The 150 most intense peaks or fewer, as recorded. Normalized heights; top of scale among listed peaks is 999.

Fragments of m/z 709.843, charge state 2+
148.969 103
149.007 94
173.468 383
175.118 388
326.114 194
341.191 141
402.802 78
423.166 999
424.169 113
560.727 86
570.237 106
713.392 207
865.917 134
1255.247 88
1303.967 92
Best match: LPVGFTFSFPC[+47.9847]R
Confidence in the match: 40%
Not ruled out: none in contention
Measured neutral mass: 1417.671 Da
Ion assignments:
  175.118 y1
  326.114 y2
  423.166 y3
  424.169 y3 iso1
  570.237 y4

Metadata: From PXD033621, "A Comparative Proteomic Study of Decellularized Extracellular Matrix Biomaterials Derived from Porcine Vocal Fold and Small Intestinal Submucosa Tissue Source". The sample analysed here came from Sus scrofa. The study compares the proteomes of decellularized extracellular matrix (dECM) biomaterials from two porcine tissue sources. Native vocal fold tissue, vocal fold dECM, and a commercial small intestinal submucosa dECM were each analysed in six runs. The digesting enzyme was trypsin. The measurements were made on Orbitrap Fusion.